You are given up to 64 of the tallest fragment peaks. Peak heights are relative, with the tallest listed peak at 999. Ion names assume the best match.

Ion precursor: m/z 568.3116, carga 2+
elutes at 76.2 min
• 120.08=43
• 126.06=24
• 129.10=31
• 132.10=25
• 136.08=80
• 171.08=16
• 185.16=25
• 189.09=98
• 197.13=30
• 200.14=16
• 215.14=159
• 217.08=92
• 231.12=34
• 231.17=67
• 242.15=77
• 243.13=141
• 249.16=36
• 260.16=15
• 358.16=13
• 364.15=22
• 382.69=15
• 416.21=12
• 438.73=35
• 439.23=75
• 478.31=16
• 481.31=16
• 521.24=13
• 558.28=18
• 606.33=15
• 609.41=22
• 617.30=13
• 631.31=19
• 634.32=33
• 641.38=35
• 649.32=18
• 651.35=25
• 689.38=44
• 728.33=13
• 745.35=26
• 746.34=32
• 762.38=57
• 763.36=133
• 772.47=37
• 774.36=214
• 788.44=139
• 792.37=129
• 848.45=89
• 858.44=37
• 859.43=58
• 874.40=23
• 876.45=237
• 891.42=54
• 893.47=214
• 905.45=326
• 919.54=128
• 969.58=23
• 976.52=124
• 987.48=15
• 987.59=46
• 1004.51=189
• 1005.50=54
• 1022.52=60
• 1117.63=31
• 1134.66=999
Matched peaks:
m/z 132.10: y(1)
m/z 231.17: y(2)
m/z 481.31: y(4)
m/z 609.41: y(5)
m/z 772.47: y(6)
m/z 919.54: y(7)
m/z 217.08: b(2)
m/z 364.15: b(3)
m/z 792.37: b(6)
m/z 905.45: b(7)
m/z 774.36: b(6)-H2O
m/z 189.09: a(2)
m/z 439.23: int(FYK)
m/z 478.31: int(KHIV)
m/z 120.08: imm(F)
m/z 136.08: imm(Y)
Candidate: SEFYKHIVL (secure)
Modifications: none
Formula: C55H82N12O14
Calculated monoisotopic mass: 1134.6073 Da
Mass error: +1.1 ppm
Matched intensity: 28%
Backbone bonds with an ion: 7 of 8
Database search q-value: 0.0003
Source protein: Actin-related protein 2 (ACTR2, P61160)
Protein positions: 295-303
Apparently also in the isolation window: LEDKYNLQL (2+), giving b(2) 243.13, y(2) 260.16, b(3) 358.16, b(5) 649.32, b(6) 763.36, b(7) 876.45, y(7) 893.47, b(8) 1004.51, y(8) 1022.52

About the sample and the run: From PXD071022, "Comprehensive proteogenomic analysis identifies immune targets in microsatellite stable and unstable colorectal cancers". Derived from Homo sapiens. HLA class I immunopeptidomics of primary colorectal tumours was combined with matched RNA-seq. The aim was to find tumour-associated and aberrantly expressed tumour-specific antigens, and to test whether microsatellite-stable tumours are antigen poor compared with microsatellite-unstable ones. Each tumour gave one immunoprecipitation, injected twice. Sample conditions: material: primary tumor tissue (colon); clinical group: colorectal adenocarcinoma; extract: HLA class I peptides (W6/32 immunoprecipitation). The workflow contained no protease digestion step. What were the spectra measured on? Orbitrap Ascend.